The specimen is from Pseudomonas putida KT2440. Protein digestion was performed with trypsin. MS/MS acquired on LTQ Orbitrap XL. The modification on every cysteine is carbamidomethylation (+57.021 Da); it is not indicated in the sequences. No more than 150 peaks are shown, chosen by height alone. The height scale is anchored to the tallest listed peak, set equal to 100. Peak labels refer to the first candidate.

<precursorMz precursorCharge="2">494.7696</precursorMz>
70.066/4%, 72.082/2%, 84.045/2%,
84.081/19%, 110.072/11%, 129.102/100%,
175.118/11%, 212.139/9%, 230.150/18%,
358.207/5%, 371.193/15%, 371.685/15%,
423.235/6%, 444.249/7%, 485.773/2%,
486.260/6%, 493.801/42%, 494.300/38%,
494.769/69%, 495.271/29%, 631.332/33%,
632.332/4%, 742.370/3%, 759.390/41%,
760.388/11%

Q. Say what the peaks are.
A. 175.118 -> y_1 | 423.235 -> y_3 | 631.332 -> y_5 | 759.390 -> y_6 | 444.249 -> y_7^2 | 230.150 -> b_2 | 358.207 -> b_3 | 742.370 -> y_6-NH3 | 371.193 -> y_6-H2O^2 | 371.685 -> y_6-NH3^2 | 212.139 -> b_2-H2O | 486.260 -> precursor-NH3^2 | 494.769 -> precursor^2 | 84.045 -> Imm-Q-NH3 | 84.081 -> Imm-K-NH3 | 110.072 -> Imm-H | 495.271 -> precursor^2 M+1 | 632.332 -> y_5 M+1 | 760.388 -> y_6 M+1

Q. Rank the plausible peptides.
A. TKQHAFTR, 0.99

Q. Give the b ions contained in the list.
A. b2 and b3.